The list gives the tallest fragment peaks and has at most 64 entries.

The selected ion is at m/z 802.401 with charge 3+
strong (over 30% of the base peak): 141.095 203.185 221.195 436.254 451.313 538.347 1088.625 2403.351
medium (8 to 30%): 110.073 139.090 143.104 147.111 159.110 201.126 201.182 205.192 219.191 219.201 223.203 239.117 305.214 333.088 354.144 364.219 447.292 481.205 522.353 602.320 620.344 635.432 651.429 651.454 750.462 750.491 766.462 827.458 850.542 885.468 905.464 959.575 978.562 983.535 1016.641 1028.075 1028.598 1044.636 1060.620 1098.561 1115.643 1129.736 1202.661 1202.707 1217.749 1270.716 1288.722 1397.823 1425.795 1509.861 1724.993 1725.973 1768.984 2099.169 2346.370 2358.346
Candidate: [iTRAQ8plex]-MPSPMGESSVDC[Carbamidomethyl]GDLSK[iTRAQ8plex], probability 99%
Mods: an iTRAQ 8-plex tag on the N-terminus, carbamidomethylation on C12 and an iTRAQ 8-plex tag on K17 | Matched intensity: 24% | Cleavages seen: 8 of 16 | Source protein: Aspartic proteinase (Ahy_A01g000771, A0A445EL42) | Location: 464-480 | Observed mass: 2404.181 Da
Labelled peaks:
intact tag	305.214
DC[Carbamidomethyl]G internal	333.088
b1	436.254
y1	451.313
y2	538.347
b3-H2O	602.320
b3	620.344
y3	651.429
y4	766.462
b6	905.464
y7	1098.561

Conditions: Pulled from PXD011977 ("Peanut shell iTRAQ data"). Sample species: Arachis hypogaea. Conditions of this sample: run type: fraction series; material: shell; extract: high-pH reversed-phase peptide fraction; itraq channels: mixed treatment conditions. Enzyme used for proteolysis: trypsin. Measurements were performed with TripleTOF 5600 as the instrument.